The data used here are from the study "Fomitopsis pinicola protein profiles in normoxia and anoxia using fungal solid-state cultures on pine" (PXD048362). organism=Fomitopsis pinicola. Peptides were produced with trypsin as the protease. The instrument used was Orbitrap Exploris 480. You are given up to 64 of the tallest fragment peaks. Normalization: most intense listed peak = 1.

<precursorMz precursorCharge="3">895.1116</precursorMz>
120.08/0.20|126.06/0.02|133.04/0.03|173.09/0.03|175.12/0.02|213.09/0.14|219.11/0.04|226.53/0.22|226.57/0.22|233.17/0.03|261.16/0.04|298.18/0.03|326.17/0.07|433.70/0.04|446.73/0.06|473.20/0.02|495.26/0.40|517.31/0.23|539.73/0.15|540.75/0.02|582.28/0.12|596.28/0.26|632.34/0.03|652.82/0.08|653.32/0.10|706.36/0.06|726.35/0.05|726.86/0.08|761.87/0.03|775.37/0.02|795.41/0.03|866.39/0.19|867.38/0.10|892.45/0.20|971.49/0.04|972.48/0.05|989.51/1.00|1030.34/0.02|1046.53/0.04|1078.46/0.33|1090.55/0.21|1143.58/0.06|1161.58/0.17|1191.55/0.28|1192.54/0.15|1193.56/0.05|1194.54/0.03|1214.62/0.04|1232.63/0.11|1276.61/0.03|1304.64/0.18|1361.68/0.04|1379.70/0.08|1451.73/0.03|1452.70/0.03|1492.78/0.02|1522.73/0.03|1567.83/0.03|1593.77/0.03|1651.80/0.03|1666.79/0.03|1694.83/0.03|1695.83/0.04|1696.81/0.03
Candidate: SGRYELC[+57.0215]PDIIFAATPPYDGTLAR
Certainty: 0.99
Modifications: carbamidomethylation on C7
Cleavages seen: 14 of 23
From protein: Enoyl reductase (ER) domain-containing protein (FOMPIDRAFT_1022297, S8FR83)
Position in protein: 103-126
Annotated peaks: 120.08 -> imm. F; 133.04 -> imm. C(cam); 173.09 -> int(AT); 175.12 -> y1; 213.09 -> int(PD); 219.11 -> int(FA); 233.17 -> int(IF-CO); 261.16 -> int(IF); 326.17 -> int(PDI); 433.70 -> b7^2+; 446.73 -> y8^2+; 473.20 -> int(PPYD); 495.26 -> y9^2+; 517.31 -> y5; 539.73 -> b9^2+; 596.28 -> b10^2+; 632.34 -> y6; 652.82 -> b11^2+; 653.32 -> b11^2+ M+1; 706.36 -> b6; 726.35 -> b12^2+; 761.87 -> b13^2+; 795.41 -> y7; 866.39 -> b7; 892.45 -> y8; 971.49 -> y9-H2O; 972.48 -> y9-NH3; 989.51 -> y9; 1078.46 -> b9; 1090.55 -> y10; 1143.58 -> y11-H2O; 1161.58 -> y11; 1191.55 -> b10; 1214.62 -> y12-H2O; 1232.63 -> y12; 1304.64 -> b11; 1361.68 -> y13-H2O; 1379.70 -> y13; 1492.78 -> y14; 1522.73 -> b13; 1593.77 -> b14; 1694.83 -> b15; 1695.83 -> b15 M+1